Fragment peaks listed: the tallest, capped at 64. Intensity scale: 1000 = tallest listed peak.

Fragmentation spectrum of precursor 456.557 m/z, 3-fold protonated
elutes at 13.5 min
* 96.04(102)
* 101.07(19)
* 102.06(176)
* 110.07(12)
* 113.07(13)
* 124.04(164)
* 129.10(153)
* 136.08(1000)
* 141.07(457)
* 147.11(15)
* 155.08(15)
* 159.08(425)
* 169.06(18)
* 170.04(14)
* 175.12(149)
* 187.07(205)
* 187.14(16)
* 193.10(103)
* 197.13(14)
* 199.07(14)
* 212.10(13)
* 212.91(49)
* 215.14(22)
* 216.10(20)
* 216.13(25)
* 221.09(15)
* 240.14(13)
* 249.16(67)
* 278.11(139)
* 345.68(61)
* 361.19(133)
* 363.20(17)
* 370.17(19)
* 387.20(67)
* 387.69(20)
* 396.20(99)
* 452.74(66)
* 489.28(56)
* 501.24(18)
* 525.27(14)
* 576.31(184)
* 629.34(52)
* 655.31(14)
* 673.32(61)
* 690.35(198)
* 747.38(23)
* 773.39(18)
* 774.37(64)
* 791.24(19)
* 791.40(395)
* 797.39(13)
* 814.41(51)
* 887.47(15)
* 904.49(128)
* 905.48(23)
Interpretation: GEGGYLTNSKGER (0.99)
Modified residues: none
Calculated mass: 1366.6477 Da
Cleavages seen: 8 of 12
Neutral mass: 1366.649 Da
Order not fixed by the main ion series: G1-E2, G3-Y5, G11-E12
Annotated peaks: imm. E 102.06, imm. Y 136.08, a2 159.08, b2-H2O 169.06, y1 175.12, b2 187.07, int(LT-CO) 187.14, int(GY-CO) 193.10, int(LT-H2O) 197.13, int(LT) 215.14, a3 216.10, int(SK) 216.13, int(GY) 221.09, int(GGY) 278.11, y6 2+ 345.68, y3 361.19, y7-H2O 2+ 387.20, y7-NH3 2+ 387.69, y7 2+ 396.20, y8 2+ 452.74, y4 489.28, y9-H2O 2+ 525.27, y5 576.31, y6-NH3 673.32, y6 690.35, y7-H2O 773.39, y7-NH3 774.37, y7 791.40, y8 904.49

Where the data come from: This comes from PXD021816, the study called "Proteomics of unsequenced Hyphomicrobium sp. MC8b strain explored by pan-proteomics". The sample material stems from Hyphomicrobium sp. MC8b. The sample: strain: MC8b; material: cells; medium: mineral minimal medium; time: exponential phase; genome: PRJEB40967. Proteolysis was carried out with trypsin. Source instrument: Q Exactive HF.